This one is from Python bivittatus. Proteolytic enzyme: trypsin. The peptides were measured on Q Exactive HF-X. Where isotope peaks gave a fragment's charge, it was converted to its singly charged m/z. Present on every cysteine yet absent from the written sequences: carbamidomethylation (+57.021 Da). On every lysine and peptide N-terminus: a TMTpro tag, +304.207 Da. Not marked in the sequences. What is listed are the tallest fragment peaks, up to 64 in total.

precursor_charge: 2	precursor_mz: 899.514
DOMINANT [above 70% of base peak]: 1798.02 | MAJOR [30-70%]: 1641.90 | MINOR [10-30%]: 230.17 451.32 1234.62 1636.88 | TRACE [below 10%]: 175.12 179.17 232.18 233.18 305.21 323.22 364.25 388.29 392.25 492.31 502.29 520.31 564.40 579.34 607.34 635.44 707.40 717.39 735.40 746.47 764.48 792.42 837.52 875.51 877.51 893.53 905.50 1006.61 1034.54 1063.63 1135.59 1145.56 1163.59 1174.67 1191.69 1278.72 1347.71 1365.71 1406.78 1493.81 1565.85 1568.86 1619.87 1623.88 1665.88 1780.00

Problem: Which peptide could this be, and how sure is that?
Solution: {"SQSQGIEEALK": 0.99}

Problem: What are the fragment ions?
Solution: 451.32 (y1 +K), 564.40 (y2 +L), 635.44 (y3 +A), 764.48 (y4 +E), 893.53 (y5 +E), 1006.61 (y6 +I), 1063.63 (y7 +G), 1191.69 (y8 +Q), 1278.72 (y9 +S), 1406.78 (y10 +Q), 392.25 (b1 +S), 520.31 (b2 +Q), 607.34 (b3 +S), 735.40 (b4 +Q), 792.42 (b5 +G), 905.50 (b6 +I), 1034.54 (b7 +E), 1163.59 (b8 +E), 1234.62 (b9 +A), 1347.71 (b10 +L), 746.47 (y4-H2O), 875.51 (y5-H2O), 1174.67 (y8-NH3), 502.29 (b2-H2O), 717.39 (b4-H2O), 364.25 (a1), 492.31 (a2), 579.34 (a3), 707.40 (a4), 877.51 (a6), 1135.59 (a8), 1798.02 (precursor), 305.21 (whole tag)